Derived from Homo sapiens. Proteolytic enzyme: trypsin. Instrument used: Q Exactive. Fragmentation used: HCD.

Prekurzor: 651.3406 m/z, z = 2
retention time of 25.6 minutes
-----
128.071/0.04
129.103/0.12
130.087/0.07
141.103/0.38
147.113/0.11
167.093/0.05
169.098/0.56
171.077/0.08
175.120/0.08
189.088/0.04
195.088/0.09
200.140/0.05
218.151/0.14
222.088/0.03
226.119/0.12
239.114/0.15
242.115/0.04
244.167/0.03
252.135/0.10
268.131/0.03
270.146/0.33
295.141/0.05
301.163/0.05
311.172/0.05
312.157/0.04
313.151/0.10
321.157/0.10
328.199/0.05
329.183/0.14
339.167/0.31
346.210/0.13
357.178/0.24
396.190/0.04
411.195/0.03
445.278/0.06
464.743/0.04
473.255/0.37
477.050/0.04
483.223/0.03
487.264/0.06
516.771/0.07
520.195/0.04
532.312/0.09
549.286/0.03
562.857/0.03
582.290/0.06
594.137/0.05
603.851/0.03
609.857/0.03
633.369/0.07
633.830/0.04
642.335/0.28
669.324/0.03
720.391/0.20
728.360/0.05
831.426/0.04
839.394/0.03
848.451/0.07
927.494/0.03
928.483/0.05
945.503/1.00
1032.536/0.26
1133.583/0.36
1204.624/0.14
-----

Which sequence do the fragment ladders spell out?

Neutral mass 1300.667 Da (precursor m/z 651.3406, 2+).

y ions read from the C-terminal end; the starting point is water plus a proton (19.018):
y1 147.113: +128.095 = K
y2 218.151: +71.038 = A
y3 346.210: +128.059 = Q
y4 445.278: +99.068 = V
y5 532.312: +87.034 = S
y7 720.391: +188.079 = possibly G + M, or S + T (order not shown)
y8 848.451: +128.060 = Q
y9 945.503: +97.052 = P
y10 1032.536: +87.033 = S
y11 1133.583: +101.047 = T
y12 1204.624: +71.041 = A
From the last y ion to the whole peptide (MH+): 97.05 = P

Stepping through the b ions from the N-terminus, beginning from a proton (1.007):
b2 169.098: +168.091 = possibly A + P (order not shown)
b3 270.146: +101.048 = T
b4 357.178: +87.032 = S
b6 582.290: +225.112 = possibly P + Q (order not shown)
b7 669.324: +87.034 = S

Between the cleavages of b 669.324 and y 532.312, by the precursor mass: 101.05 = T

The peptide that matches is PATSPQSTSVQAK, with a calculated mass of 1300.662 Da.

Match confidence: very high
Fragment annotation:
* 147.113 = y1
* 218.151 = y2
* 346.210 = y3
* 445.278 = y4
* 532.312 = y5
* 720.391 = y7
* 848.451 = y8
* 945.503 = y9
* 473.255 = y9^2
* 1032.536 = y10
* 516.771 = y10^2
* 1133.583 = y11
* 1204.624 = y12
* 169.098 = b2
* 270.146 = b3
* 357.178 = b4
* 582.290 = b6
* 669.324 = b7
* 129.103 = y1-18
* 130.087 = y1-17
* 200.140 = y2-18
* 328.199 = y3-18
* 329.183 = y3-17
* 831.426 = y8-17
* 927.494 = y9-18
* 928.483 = y9-17
* 464.743 = y9-17^2
* 252.135 = b3-18
* 339.167 = b4-18
* 839.394 = b9-18
* 141.103 = a2
* 642.335 = precursor-18^2
* 171.077 = TS-18 internal
* 189.088 = TS internal
* 226.119 = PQ internal
* 295.141 = SPQ-18 internal
* 313.151 = SPQ internal